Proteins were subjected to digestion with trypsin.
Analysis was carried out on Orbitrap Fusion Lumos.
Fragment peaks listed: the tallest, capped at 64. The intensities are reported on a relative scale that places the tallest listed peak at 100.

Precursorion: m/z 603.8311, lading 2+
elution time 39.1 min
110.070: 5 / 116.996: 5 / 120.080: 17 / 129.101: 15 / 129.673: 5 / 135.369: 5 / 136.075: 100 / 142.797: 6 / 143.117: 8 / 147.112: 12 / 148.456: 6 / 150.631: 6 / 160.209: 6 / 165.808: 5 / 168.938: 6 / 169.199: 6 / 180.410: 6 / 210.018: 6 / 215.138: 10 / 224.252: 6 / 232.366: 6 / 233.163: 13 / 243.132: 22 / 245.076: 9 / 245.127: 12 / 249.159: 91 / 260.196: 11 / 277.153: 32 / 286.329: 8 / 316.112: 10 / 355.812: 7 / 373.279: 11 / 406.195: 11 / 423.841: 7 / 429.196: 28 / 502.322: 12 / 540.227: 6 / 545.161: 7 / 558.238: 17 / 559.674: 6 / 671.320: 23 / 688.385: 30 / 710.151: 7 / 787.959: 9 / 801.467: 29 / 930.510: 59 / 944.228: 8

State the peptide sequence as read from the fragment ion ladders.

The precursor has m/z 603.8311 and charge 2+, which gives a neutral mass of 1205.648 Da.

We read the y series from the C-terminus, starting from water plus a proton (19.018):
y1 147.112: +128.094 = K
y2 260.196: +113.084 = L/I
y3 373.279: +113.083 = L/I
y4 502.322: +129.043 = E
y? 688.385: +186.063 = a mass that would fit W, or A + D, or E + G
y? 801.467: +113.082 = L/I
y? 930.510: +129.043 = E
Spacing between the final y ion and MH+: 276.14 = a mass that would fit L/I + Y

b series, N-terminal residue first, counted from a proton (1.007):
b2 277.153: +276.146 = a mass that would fit L/I + Y
b3 406.195: +129.042 = E

Together the steps give <gap 276.146>EL<gap 186.063>ELLK, with each open stretch written as its mass. Leu and Ile weigh the same, so both are written L.

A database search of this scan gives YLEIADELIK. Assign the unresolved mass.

276.146 Da is YL, whose residues add up to 276.147.
186.063 Da is AD, whose residues add up to 186.064.
The whole peptide comes to 1205.654 Da, against 1205.648 measured.

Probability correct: 99%
Fragment ions: 136.075 (imm(Y)), 249.159 (a2), 930.510 (y8), 277.153 (b2), 688.385 (y6), 801.467 (y7), 429.196 (internal-EIAD), 243.132 (internal-LE), 129.101 (y1-H2O), 147.112 (y1), 502.322 (y4), 406.195 (b3), 373.279 (y3), 260.196 (y2), 215.138 (internal-LE-CO), 316.112 (internal-ADE), 245.076 (internal-DE)